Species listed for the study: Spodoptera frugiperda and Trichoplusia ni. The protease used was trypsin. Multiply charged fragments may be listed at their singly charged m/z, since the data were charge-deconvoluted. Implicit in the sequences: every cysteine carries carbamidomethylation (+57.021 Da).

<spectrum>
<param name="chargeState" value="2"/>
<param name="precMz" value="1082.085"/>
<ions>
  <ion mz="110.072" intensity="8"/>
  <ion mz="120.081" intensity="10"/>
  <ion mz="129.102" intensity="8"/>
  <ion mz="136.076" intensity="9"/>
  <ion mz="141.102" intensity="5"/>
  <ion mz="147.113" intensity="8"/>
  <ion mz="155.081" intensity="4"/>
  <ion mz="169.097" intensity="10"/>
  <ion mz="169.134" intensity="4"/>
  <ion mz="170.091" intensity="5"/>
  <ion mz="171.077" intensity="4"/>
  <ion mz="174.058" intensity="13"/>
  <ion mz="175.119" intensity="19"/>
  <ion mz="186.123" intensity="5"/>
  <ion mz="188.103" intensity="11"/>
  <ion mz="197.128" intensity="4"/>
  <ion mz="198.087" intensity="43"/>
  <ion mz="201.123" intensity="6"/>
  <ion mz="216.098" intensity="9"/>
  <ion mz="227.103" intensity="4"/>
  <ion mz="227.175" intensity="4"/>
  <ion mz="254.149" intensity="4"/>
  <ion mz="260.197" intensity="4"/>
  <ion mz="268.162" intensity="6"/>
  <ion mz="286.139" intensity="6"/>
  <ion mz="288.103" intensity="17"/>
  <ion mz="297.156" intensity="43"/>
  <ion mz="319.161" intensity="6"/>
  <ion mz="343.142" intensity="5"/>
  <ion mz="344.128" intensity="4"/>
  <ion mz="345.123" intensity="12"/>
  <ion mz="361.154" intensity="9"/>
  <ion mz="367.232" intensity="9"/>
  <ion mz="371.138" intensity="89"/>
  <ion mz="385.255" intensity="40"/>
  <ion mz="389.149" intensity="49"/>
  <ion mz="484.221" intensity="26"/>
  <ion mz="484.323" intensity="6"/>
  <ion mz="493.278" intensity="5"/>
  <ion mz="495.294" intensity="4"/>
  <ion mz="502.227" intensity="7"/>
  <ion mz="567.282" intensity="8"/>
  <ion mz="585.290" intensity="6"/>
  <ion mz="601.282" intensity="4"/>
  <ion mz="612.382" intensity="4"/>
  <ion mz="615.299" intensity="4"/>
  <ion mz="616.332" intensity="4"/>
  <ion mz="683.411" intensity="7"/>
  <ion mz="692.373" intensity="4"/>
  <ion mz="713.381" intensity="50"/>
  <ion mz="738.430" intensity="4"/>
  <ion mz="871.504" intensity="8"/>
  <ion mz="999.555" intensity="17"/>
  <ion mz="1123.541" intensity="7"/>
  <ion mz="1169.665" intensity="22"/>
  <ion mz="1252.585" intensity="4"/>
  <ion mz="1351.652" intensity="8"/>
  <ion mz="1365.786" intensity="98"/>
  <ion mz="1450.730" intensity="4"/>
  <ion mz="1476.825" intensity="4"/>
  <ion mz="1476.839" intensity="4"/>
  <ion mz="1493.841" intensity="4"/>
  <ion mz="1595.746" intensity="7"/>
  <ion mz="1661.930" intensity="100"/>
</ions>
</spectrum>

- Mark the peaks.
  141.102 = int(PA-CO) | 169.097 = int(PA) | 169.134 = int(PV-CO) | 174.058 = b1 | 175.119 = y1 | 188.103 = int(NT-CO) | 197.128 = int(PV) | 198.087 = int(NT-H2O) | 216.098 = int(NT) | 254.149 = int(PVG) | 288.103 = b2 | 297.156 = int(PAQ) | 361.154 = a3 | 367.232 = int(PVGI) | 371.138 = b3-H2O | 385.255 = y3 | 389.149 = b3 | 484.221 = b4-H2O | 484.323 = y4 | 493.278 = int(PAQPV) | 495.294 = int(PVGIQ) | 612.382 = y6 | 871.504 = y9 | 999.555 = y10 | 1169.665 = y12 | 1365.786 = y14 | 1476.825 = y15-NH3 | 1493.841 = y15 | 1661.930 = y17

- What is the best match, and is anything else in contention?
  [Acetyl]-MNTLPAQPVGIQSTAGAVPIR (99%)

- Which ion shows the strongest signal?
  At m/z 1661.930: y17, corresponding to the last 17 residues (PAQPVGIQSTAGAVPIR), charge 1+.

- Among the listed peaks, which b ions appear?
  b1, b2 and b3.

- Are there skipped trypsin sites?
  Zero.